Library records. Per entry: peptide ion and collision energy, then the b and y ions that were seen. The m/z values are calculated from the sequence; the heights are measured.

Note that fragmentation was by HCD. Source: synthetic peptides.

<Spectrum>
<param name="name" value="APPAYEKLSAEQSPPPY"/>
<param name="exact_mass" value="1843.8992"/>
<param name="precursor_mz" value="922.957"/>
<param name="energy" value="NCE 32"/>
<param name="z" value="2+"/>
<mz>169.097 266.150 279.134 337.187 376.187 473.239 500.250 560.271 629.293 735.367 757.388 870.472 887.438 957.504 1028.541 1157.584 1285.642 1345.663 1372.674 1469.727 1676.817</mz>
<intensity>12 6 42 5 97 100 5 4 6 1 3 5 1 4 3 3 3 1 11 2 2</intensity>
<ion>"b2" "b3" "y2" "b4" "y3" "y4" "b5" "y5" "b6" "b14++" "b7" "b8" "y16++" "b9" "b10" "b11" "b12" "y12" "b13" "b14" "y15"</ion>
</Spectrum>

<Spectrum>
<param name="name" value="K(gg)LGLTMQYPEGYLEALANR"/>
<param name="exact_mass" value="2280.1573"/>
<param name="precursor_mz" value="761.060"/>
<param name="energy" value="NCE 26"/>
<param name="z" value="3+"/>
<mz>175.119 289.162 356.229 360.199 379.715 393.727 413.251 443.744 473.283 503.769 525.276 526.335 544.320 573.802 616.817 627.382 638.324 666.834 673.363 698.349 748.366 758.423 762.378 786.447 804.908 886.482 904.948 949.510 1006.532 1049.545 1135.574 1232.627 1275.640 1332.662 1395.690 1495.725</mz>
<intensity>3 7 5 20 2 3 2 9 17 1 7 7 30 2 100 10 2 4 42 21 6 11 4 27 3 36 1 8 20 36 8 42 1 2 3 2</intensity>
<ion>"y1" "y2" "b2" "y3" "b6++" "y7++" "b3" "b7++" "y4" "y9++" "b8++" "b4" "y5" "b9++" "y11++" "b5" "b10++" "b11++" "y6" "y12++" "b12++" "b6" "y13++" "y7" "b13++" "b7" "b15++" "y8" "y9" "b8" "y10" "y11" "b10" "b11" "y12" "b12"</ion>
</Spectrum>

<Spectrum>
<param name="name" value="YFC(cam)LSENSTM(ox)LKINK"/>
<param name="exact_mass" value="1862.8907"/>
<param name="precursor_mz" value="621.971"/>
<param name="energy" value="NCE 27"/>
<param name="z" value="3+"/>
<mz>147.113 261.156 311.139 374.240 471.170 475.771 502.335 532.792 584.254 597.313 615.419 640.829 697.371 762.454 777.387 850.921 863.502 950.534 1064.577 1193.620 1280.651</mz>
<intensity>4 8 23 6 19 2 3 6 2 6 3 39 37 3 100 18 2 3 3 2 5</intensity>
<ion>"y1" "y2" "b2" "y3" "b3" "y8++" "y4" "y9++" "b4" "y10++" "y5" "y11++" "y12++" "y6" "y13++" "y14++" "y7" "y8" "y9" "y10" "y11"</ion>
</Spectrum>

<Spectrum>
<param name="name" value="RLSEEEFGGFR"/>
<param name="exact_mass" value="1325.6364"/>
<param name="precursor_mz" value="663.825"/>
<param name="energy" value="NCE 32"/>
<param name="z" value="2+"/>
<mz>175.119 270.192 322.187 357.224 372.680 379.209 436.230 446.214 474.725 486.267 503.235 583.299 585.775 615.310 712.341 744.352 841.384 891.421 948.442 970.427 1005.464 1057.458 1152.532 1170.543</mz>
<intensity>100 10 9 11 2 6 13 4 9 36 3 84 2 39 43 83 40 24 26 14 58 53 33 61</intensity>
<ion>"y1" "b2" "y2" "b3" "b6++" "y3" "y4" "b7++" "b8++" "b4" "b9++" "y5" "y10++" "b5" "y6" "b6" "y7" "b7" "b8" "y8" "b9" "y9" "b10" "y10"</ion>
</Spectrum>

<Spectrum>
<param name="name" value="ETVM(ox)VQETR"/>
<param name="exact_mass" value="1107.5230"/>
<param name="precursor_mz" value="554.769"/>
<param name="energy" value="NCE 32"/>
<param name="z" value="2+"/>
<mz>175.119 231.098 276.167 330.166 390.189 405.209 439.724 477.201 533.268 632.336 779.372 878.440 979.488</mz>
<intensity>11 12 35 4 8 29 7 3 83 100 58 16 2</intensity>
<ion>"y1" "b2" "y2" "b3" "y6++" "y3" "y7++" "b4" "y4" "y5" "y6" "y7" "y8"</ion>
</Spectrum>

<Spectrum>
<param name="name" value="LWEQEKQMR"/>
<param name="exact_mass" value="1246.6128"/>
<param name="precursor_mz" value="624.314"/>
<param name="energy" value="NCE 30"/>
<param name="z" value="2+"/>
<mz>175.119 300.171 306.159 429.213 434.218 474.732 562.313 567.772 691.356 819.414 948.457 1134.536</mz>
<intensity>16 31 6 7 14 31 18 70 21 44 100 7</intensity>
<ion>"y1" "b2" "y2" "b3" "y3" "y7++" "y4" "y8++" "y5" "y6" "y7" "y8"</ion>
</Spectrum>

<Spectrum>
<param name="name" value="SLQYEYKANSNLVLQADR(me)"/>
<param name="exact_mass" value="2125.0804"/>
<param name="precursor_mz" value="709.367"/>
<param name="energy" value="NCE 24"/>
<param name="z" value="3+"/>
<mz>189.135 201.123 304.162 308.674 329.182 358.208 375.199 414.751 492.245 503.257 572.309 616.341 621.288 649.804 671.875 706.346 715.410 753.407 755.880 784.351 817.928 828.494 899.460 942.537 963.489 983.483 1097.526 1298.601</mz>
<intensity>3 23 2 11 24 3 11 2 8 26 2 75 4 11 8 33 45 29 6 3 32 9 100 3 45 3 2 2</intensity>
<ion>"y1" "b2" "y2" "y5++" "b3" "y6++" "y3" "y7++" "b4" "y4" "y10++" "y5" "b5" "b11++" "y12++" "b12++" "y6" "y13++" "b13++" "b6" "y14++" "y7" "y15++" "y8" "y16++" "b8" "b9" "b11"</ion>
</Spectrum>

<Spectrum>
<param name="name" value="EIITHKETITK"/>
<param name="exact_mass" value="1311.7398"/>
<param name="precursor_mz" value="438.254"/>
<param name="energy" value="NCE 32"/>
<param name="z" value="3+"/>
<mz>147.113 243.134 248.160 360.219 361.245 428.748 457.266 462.292 479.272 535.814 583.824 591.335 719.430 856.489 957.536</mz>
<intensity>28 4 35 4 5 86 5 11 100 53 2 26 42 12 5</intensity>
<ion>"y1" "b2" "y2" "y6++" "y3" "y7++" "b4" "y4" "y8++" "y9++" "b10++" "y5" "y6" "y7" "y8"</ion>
</Spectrum>